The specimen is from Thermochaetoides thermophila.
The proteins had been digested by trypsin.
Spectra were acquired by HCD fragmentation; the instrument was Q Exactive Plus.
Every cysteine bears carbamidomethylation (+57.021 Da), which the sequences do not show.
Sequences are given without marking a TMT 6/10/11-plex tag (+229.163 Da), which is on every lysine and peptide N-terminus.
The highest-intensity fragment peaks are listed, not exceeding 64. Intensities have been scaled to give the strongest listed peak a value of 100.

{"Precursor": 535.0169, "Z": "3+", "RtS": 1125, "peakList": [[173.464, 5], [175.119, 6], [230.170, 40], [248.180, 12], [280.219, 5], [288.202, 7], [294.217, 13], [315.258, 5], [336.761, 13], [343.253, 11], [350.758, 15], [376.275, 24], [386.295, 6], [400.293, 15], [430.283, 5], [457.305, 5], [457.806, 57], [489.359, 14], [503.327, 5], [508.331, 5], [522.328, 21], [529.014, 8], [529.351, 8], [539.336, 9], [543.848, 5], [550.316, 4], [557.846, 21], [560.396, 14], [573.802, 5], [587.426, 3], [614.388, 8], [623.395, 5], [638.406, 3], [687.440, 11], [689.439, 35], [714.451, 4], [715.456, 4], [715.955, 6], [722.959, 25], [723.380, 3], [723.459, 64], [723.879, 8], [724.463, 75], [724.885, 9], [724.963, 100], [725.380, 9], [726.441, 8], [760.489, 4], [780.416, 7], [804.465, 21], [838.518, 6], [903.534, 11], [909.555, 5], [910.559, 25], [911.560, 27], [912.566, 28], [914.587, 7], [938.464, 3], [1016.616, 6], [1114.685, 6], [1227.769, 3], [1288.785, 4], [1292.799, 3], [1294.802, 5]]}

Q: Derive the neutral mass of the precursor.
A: 1602.029 Da, obtained as 3 × (m/z − 1.00728).

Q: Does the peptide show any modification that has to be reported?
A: The answer is no.

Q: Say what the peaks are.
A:
376.275 → y1
489.359 → y2
560.396 → y3
689.439 → y4
804.465 → y5
903.534 → y6
1016.616 → y7
587.426 → b1
294.217 → b1^2
350.758 → b2^2
400.293 → b3^2
457.806 → b4^2
522.328 → b5^2
1114.685 → b6
557.846 → b6^2
1227.769 → b7
614.388 → b7^2
529.014 → p-H2O^3
230.170 → tag ion
529.351 → p-H2O^3 iso1

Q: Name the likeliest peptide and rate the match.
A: KIVDEALK - firm

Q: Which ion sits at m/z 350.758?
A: Identity of m/z 350.758: b2^2 - the first 2 residues (KI), charge 2+.

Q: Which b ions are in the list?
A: b1, b2, b3, b4, b5, b6 and b7.

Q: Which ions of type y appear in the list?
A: y1, y2, y3, y4, y5, y6 and y7.